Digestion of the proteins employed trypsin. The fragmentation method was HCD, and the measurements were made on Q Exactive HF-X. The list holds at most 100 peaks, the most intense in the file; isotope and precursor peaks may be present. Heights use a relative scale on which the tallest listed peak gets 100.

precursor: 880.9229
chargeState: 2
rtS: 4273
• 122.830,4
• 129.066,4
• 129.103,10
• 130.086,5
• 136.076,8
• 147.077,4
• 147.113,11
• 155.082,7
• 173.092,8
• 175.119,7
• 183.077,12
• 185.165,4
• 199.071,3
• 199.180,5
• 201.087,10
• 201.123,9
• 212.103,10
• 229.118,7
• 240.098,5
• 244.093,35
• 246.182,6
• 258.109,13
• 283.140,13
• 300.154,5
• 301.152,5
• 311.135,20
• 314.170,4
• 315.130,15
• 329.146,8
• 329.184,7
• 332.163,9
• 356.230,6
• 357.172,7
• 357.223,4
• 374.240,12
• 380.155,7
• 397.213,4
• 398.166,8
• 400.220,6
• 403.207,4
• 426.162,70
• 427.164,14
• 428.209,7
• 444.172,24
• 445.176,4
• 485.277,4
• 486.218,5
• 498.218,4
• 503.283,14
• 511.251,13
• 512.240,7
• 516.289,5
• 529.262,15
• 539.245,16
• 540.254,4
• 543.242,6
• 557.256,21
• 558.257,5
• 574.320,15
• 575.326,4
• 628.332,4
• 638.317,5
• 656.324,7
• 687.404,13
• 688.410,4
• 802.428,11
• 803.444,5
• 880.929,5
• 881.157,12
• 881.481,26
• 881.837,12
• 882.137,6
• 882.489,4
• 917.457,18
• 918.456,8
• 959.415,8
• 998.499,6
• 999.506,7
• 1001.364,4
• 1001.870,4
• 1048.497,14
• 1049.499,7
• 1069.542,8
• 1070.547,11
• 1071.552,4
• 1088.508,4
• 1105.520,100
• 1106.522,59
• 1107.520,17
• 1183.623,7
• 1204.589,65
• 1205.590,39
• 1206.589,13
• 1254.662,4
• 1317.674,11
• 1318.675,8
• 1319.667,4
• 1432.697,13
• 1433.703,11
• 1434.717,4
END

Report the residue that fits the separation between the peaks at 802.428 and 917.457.
Gap 115.029: aspartate (D), residue mass 115.027.

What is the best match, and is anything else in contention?
EAGADIVGMDDLAEQVK, very high, 99%

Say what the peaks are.
internal-AG (129.066), y1-H2O+ (129.103), y1-NH3+ (130.086), y1+ (147.113), a2+ (173.092), b2-H2O+ (183.077), b2+ (201.087), internal-DI-CO (201.123), internal-DI (229.118), b3-H2O+ (240.098), internal-GAD (244.093), y2+ (246.182), b3+ (258.109), internal-ADI (300.154), a4+ (301.152), b4-H2O+ (311.135), internal-LAE (314.170), internal-AGAD (315.130), b4+ (329.146), y3-H2O+ (356.230), y3+ (374.240), b5-H2O+ (426.162), b5-H2O+ isotope (427.164), b5+ (444.172), b5+ isotope (445.176), y4-H2O+ (485.277), y4+ (503.283), a6+ (529.262), b6-H2O+ (539.245), b6+ (557.256), b6+ isotope (558.257), y5+ (574.320), y5+ isotope (575.326), a7+ (628.332), b7-H2O+ (638.317), b7+ (656.324), y6+ (687.404), y6+ isotope (688.410), y7+ (802.428), y8+ (917.457), y8+ isotope (918.456), b10+ (959.415), y9+ (1048.497), y9+ isotope (1049.499), y10+ (1105.520), y10+ isotope (1106.522), y10+ 2nd isotope (1107.520), y11+ (1204.589), y11+ isotope (1205.590), y11+ 2nd isotope (1206.589), y12+ (1317.674), y12+ isotope (1318.675), y13+ (1432.697), y13+ isotope (1433.703), y13+ 2nd isotope (1434.717)

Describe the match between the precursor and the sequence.
The error is +0.8 ppm relative to the theoretical m/z of 880.9222.

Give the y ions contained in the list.
y1, y2, y3, y4, y5, y6, y7, y8, y9, y10, y11, y12 and y13.

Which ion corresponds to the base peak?
m/z 1105.520 represents y10+, namely the last 10 residues (GMDDLAEQVK), charge 1+.

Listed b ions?
b2, b3, b4, b5, b6, b7 and b10.